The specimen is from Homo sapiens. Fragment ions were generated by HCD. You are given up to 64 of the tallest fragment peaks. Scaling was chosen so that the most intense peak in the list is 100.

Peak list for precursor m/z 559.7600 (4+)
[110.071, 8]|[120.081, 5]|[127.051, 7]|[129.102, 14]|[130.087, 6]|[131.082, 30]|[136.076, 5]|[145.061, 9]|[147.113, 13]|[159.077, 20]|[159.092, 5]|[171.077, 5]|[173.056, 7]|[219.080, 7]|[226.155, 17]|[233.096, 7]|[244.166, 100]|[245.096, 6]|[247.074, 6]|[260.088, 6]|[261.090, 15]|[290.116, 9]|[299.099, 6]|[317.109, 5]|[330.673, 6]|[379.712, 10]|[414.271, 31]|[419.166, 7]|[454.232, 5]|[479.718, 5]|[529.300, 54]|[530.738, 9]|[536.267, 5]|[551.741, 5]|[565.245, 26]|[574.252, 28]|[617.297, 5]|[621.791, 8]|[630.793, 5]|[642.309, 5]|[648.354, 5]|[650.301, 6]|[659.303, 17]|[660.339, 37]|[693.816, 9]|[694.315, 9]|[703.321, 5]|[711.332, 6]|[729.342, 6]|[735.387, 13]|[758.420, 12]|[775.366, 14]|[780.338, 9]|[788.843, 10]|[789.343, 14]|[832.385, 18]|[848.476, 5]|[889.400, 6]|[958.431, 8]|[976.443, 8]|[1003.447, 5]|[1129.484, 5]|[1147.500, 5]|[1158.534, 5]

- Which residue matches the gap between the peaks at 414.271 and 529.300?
  The residue matching the gap of 115.029 is aspartate (D), residue mass 115.027.

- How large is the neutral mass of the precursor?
  2235.011 Da, calculated as (m/z − 1.00728) × 4.

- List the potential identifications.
  SAMEPHHVNGSLGSGDMDGLPK (prob. 99%)

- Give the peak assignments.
  110.071 (immonium H) | 127.051 (internal GS-H2O) | 129.102 (y1-H2O) | 130.087 (y1-NH3) | 131.082 (a2) | 145.061 (internal GS) | 147.113 (y1) | 159.077 (b2) | 173.056 (internal GD) | 219.080 (internal DM-CO) | 226.155 (y2-H2O) | 233.096 (internal ME-CO) | 244.166 (y2) | 247.074 (internal DM) | 260.088 (internal SGD) | 261.090 (internal ME) | 290.116 (b3) | 317.109 (internal GSGD) | 330.673 (y6²⁺) | 414.271 (y4) | 479.718 (y10-H2O²⁺) | 529.300 (y5) | 530.738 (b10²⁺) | 536.267 (y11-H2O²⁺) | 565.245 (b11-H2O²⁺) | 574.252 (b11²⁺) | 617.297 (y13²⁺) | 621.791 (b12-H2O²⁺) | 630.793 (b12²⁺) | 642.309 (internal PHHVNG) | 650.301 (b13-H2O²⁺) | 659.303 (b13²⁺) | 660.339 (y6) | 693.816 (b14-H2O²⁺) | 694.315 (b14-NH3²⁺) | 775.366 (y7) | 780.338 (b16-NH3²⁺) | 788.843 (b16²⁺) | 789.343 (b16²⁺ 13C) | 832.385 (y8) | 889.400 (b8) | 958.431 (y10-H2O) | 976.443 (y10) | 1003.447 (b9) | 1129.484 (b11-H2O) | 1147.500 (b11) | 1158.534 (y12-H2O)

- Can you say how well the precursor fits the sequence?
  With a calculated m/z of 559.7585, the error comes to +2.7 ppm.

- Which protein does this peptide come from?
  Single-stranded DNA-binding protein 4 (SSBP4, Q9BWG4), residues 319 to 340.

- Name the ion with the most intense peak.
  m/z 244.166 = y2; the last 2 residues (PK), charge 1+.

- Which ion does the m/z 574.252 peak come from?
  The peak at m/z 574.252 belongs to b11²⁺, i.e. the first 11 residues (SAMEPHHVNGS), charge 2+.